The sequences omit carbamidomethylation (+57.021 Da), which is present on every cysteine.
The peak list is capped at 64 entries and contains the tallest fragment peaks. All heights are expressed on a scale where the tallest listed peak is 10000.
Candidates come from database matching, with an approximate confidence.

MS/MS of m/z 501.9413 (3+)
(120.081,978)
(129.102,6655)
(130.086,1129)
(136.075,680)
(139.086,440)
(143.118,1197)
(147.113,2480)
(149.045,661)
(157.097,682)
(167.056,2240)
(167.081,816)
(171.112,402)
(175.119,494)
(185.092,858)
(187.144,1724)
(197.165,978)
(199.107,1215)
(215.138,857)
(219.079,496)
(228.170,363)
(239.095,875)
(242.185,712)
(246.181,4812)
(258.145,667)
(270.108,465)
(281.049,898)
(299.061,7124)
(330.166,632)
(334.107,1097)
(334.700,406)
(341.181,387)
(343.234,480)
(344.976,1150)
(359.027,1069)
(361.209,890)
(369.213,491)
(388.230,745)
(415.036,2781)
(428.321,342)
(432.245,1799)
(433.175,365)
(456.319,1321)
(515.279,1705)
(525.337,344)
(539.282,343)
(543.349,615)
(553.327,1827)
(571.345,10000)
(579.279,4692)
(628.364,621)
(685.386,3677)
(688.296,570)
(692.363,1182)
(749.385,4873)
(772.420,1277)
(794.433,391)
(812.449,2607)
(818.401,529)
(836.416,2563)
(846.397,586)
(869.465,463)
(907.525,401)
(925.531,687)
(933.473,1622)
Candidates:
1) KITIDPSGLM[+15.9949]ADVK (99%)
Modifications: oxidation on M10
Chemical formula: C65H114N16O22S
Calculated mass: 1502.8014 Da
Error: +0.4 ppm
Intensity explained: 72%
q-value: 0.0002
Neutral mass: 1502.802 Da
Order not shown by the fragments: K1-I2
Interpreted peaks:
129.102 y_1-H2O
130.086 y_1-NH3
143.118 int(GL-CO)
147.113 y_1
157.097 int(PS-CO)
167.081 int(PS-H2O)
171.112 int(GL)
185.092 int(PS)
187.144 int(IT-CO)
215.138 int(IT)
219.079 int(M[+15.9949]A)
228.170 y_2-H2O
242.185 b_2
246.181 y_2
258.145 int(SGL)
330.166 int(TID)
334.107 int(M[+15.9949]AD)
334.700 b_6++
343.234 b_3
361.209 y_3
369.213 b_7-H2O++
428.321 a_4
432.245 y_4
433.175 int(M[+15.9949]ADV)
456.319 b_4
515.279 y_5-CH4SO
543.349 a_5
571.345 b_5
579.279 y_5
628.364 y_6-CH4SO
685.386 y_7-CH4SO
692.363 y_6
749.385 y_7
772.420 y_8-CH4SO
794.433 b_8-H2O
812.449 b_8
818.401 y_8-H2O
836.416 y_8
907.525 b_9-H2O
925.531 b_9
933.473 y_9

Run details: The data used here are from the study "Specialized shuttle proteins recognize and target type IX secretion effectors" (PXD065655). Source species: Flavobacterium johnsoniae. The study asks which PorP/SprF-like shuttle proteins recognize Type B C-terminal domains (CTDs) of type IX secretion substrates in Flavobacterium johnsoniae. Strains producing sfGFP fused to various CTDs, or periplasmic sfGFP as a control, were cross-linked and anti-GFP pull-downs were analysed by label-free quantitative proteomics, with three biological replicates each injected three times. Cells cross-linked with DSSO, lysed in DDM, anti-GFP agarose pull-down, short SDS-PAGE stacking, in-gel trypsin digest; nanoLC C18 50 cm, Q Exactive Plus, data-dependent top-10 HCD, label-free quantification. Recorded for this sample: strain: CJ1827 (streptomycin-resistant derivative of ATCC 17061); material: cell lysate; medium: Casitone Yeast Extract (CYE); extract: anti-GFP co-immunoprecipitation after DSSO cross-linking. Protease used: trypsin. Mass spectrometer: Q Exactive Plus. The software merged each recognised isotope cluster into one peak at charge 1.